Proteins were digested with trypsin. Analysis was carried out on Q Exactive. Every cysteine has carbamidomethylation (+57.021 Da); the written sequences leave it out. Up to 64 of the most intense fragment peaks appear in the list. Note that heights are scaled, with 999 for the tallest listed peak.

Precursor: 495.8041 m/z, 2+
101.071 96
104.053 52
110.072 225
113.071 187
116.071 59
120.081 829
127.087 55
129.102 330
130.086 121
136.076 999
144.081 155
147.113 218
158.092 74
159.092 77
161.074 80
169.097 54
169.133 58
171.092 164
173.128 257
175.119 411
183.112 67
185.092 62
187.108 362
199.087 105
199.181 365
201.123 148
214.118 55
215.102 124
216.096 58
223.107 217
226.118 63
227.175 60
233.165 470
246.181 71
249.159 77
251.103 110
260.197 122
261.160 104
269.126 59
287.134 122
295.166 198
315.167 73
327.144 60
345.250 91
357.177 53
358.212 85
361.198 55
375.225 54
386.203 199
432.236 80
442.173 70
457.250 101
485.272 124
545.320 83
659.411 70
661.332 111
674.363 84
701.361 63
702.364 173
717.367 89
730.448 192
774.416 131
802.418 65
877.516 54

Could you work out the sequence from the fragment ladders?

For the precursor at m/z 495.8041 in charge state 2+, the neutral mass is 989.594 Da.

Reading from the C-terminal end, the y series starts at water plus a proton (19.018):
y1 147.113: +128.095 = K
y2 246.181: +99.068 = V
y3 345.250: +99.069 = V
y ion 659.411: +314.161 = maybe K + W; order not shown
y ion 730.448: +71.037 = A
y ion 877.516: +147.068 = F
From: last y ion; to: whole peptide (MH+); difference: 113.08 = L/I

Partial sequence: LFA<gap 314.161>VVK. Mass does not tell L from I, so L stands for either.

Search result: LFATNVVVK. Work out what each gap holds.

314.161 Da is TNV, whose residues add up to 314.159.
The whole peptide comes to 989.591 Da, against 989.594 measured.

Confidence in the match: high
Peak labels:
ion	m/z
F immonium	120.08
y1-H2O	129.10
y1-NH3	130.09
y1	147.11
a2	233.17
y2	246.18
b2	261.16
int(ATN-H2O)	269.13
int(ATN)	287.13
int(TNV)	315.17
y3	345.25
int(ATNV)	386.20
y6	659.41
y7	730.45
y8	877.52